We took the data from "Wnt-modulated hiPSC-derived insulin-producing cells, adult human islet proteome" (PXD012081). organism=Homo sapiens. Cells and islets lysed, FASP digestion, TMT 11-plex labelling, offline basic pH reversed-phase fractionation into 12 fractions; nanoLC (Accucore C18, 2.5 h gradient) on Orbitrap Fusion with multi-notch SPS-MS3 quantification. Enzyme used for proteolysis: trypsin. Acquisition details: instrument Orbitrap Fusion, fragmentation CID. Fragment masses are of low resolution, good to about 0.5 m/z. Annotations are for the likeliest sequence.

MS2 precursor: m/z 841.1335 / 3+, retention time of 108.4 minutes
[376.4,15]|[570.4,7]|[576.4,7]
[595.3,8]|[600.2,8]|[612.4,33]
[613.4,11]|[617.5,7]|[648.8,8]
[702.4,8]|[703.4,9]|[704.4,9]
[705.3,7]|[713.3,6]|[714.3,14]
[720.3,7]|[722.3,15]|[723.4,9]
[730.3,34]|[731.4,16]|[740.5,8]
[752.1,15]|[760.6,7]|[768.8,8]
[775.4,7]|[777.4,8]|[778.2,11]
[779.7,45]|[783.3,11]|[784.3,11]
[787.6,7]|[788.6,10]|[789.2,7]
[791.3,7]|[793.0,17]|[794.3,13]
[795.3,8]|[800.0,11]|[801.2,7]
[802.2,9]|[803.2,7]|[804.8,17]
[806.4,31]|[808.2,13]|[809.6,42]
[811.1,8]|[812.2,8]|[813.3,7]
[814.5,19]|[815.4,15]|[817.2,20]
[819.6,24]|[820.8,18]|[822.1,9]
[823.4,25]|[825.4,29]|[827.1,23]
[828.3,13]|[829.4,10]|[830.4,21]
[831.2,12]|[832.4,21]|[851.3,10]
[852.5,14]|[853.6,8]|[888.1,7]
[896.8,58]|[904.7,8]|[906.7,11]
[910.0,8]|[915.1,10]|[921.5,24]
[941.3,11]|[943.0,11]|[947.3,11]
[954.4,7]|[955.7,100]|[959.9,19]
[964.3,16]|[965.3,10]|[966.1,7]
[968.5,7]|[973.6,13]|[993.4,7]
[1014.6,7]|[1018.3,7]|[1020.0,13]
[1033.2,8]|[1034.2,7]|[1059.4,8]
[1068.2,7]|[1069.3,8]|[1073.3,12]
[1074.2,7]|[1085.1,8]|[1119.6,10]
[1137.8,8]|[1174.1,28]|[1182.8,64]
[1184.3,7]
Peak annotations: y3 = 576.4 | b4 = 730.3 | b4 isotope = 731.4 | b10^2 = 779.7 | b5 or y5 = 817.2 | y12^2 = 896.8 | y6 or b13-18^2 = 964.3 | b13^2 = 973.6
Best candidate: (tmt)-EQQDSPGNK(tmt)DFLQSLK(tmt) [very high]
Elemental formula: C102[13C]12H184N25[15N]3O35; Theoretical neutral mass: 2520.3793 Da; Share of listed intensity explained: 14%; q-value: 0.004; Protein: Alpha-2-antiplasmin (SERPINF2, P08697); Location: 446-461